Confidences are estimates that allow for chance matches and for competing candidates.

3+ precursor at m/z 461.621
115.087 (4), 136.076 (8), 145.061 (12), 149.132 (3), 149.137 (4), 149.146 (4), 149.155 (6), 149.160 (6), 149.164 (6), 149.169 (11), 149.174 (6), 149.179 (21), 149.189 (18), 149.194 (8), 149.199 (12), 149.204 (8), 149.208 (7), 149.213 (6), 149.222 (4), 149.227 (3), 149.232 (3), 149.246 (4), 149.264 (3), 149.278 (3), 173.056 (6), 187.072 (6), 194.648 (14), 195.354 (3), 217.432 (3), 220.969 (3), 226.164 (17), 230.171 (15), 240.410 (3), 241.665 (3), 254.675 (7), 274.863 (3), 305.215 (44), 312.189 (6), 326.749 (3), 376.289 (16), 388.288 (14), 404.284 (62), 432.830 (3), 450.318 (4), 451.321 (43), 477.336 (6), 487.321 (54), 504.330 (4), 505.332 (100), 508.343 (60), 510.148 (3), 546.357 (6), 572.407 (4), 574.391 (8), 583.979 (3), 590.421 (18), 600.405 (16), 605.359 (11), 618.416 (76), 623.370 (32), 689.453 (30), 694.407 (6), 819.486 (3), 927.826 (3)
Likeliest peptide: (tmtpro)-LLTGADGK(tmtpro)
Confidence: 0.85
Could also be: something unlisted (prob. 0.15)
Modifications: a TMTpro tag on the N-terminus and a TMTpro tag on K8
Chemical formula: C49[13C]14H109N11[15N]4O18
Calculated monoisotopic mass: 1381.8426 Da
Species: Mus musculus
Measured neutral mass: 1381.841 Da
Identified fragments:
226.164 y1^2
254.675 y2^2
305.215 intact tag
312.189 y3^2
451.321 y1
508.343 y2
605.359 y3-H2O
623.370 y3
689.453 b4
694.407 y4

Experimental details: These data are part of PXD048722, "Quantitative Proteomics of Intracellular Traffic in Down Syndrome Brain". The sample originates from Mus musculus. Recorded for this sample: strain: Ts65Dn x B6C3F1 offspring; material: cerebral cortex synaptic fraction; extract: Triton-insoluble synaptic fraction. Proteolysis: trypsin. Analysis was carried out on Orbitrap Fusion.